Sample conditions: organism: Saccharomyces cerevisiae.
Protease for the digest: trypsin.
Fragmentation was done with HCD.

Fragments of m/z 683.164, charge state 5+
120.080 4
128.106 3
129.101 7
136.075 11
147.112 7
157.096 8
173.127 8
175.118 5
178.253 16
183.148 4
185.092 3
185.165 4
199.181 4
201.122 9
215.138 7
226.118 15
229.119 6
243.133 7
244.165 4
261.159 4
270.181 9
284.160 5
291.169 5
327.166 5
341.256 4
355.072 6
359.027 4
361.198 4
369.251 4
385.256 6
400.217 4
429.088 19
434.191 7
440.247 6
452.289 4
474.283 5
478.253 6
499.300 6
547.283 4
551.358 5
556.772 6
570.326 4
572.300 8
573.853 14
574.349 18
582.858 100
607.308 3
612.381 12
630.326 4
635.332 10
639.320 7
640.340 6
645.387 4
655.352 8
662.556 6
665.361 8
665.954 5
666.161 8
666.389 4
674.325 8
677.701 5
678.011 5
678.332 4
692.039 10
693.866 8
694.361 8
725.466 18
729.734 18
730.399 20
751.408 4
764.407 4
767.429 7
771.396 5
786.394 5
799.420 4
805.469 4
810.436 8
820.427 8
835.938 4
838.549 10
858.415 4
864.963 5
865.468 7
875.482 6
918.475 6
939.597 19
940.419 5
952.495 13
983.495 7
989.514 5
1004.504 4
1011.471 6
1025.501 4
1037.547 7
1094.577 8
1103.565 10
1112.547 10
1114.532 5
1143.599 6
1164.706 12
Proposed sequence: SPILHNTGYEILGLPHKFDKFETESAQLVK
Est. probability: 0.90
Chemical formula: C157H243N39O46
Theoretical neutral mass: 3410.7874 Da
Share of listed intensity explained: 23%
Stretches of unproven order: S1-P2, I3-G8, G13-L14, P15-K17, F18-D19, K20-E22, T23-E24, S25-A26, Q27-V29
Peak assignments: 120.080 -> Imm-F, 129.101 -> y1-H2O, 136.075 -> Imm-Y, 147.112 -> y1, 157.096 -> a2, 185.092 -> b2, 244.165 -> y4++, 270.181 -> a3, 341.256 -> y3-H2O, 400.217 -> SAQL internal, 556.772 -> b10++, 635.332 -> y16+++, 640.340 -> y11++, 645.387 -> y6, 692.039 -> y18+++, 729.734 -> y19+++, 767.429 -> y20+++, 771.396 -> y13++, 810.436 -> y21+++, 820.427 -> b8, 875.482 -> y8, 952.495 -> y16++, 983.495 -> b9, 1037.547 -> y18++, 1112.547 -> b10